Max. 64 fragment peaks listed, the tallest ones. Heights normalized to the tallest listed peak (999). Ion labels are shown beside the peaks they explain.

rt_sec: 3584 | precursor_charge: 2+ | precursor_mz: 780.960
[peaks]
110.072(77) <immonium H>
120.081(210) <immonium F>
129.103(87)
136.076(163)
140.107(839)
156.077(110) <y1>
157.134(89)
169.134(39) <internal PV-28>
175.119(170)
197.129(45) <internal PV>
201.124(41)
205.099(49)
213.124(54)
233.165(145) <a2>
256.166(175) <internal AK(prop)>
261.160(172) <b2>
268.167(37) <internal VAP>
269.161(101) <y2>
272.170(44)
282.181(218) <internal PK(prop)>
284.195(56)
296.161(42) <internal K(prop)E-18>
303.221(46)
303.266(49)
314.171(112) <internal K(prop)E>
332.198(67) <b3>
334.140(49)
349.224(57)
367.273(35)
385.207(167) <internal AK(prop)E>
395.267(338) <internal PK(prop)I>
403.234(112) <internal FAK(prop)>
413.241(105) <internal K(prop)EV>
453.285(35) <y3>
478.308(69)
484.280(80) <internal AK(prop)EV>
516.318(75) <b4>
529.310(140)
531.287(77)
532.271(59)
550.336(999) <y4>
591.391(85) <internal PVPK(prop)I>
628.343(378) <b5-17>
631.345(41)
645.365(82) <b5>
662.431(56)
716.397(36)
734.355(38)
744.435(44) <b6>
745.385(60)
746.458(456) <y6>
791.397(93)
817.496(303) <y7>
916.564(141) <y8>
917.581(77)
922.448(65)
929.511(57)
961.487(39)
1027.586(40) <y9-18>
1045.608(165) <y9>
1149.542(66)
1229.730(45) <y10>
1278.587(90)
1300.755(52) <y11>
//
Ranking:
  LFAK(prop)EVAPVPK(prop)IH: highly likely, 90%
Modified residues: propionylation on K4 and propionylation on K11; Molecular formula: C76H121N17O18; Matched intensity: 64%; Cleavages seen: 10 of 12; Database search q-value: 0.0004; Precursor neutral mass: 1559.905 Da; Residues the ladder does not order: L1-F2, P8-V9

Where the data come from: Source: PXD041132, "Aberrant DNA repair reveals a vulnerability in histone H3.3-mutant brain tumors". The sample material stems from Homo sapiens. The sample: strain: U2OS; material: cells (histone gel bands from total extract). Digestion of the proteins employed trypsin. Fragment spectra were generated by HCD and measured on Q Exactive HF.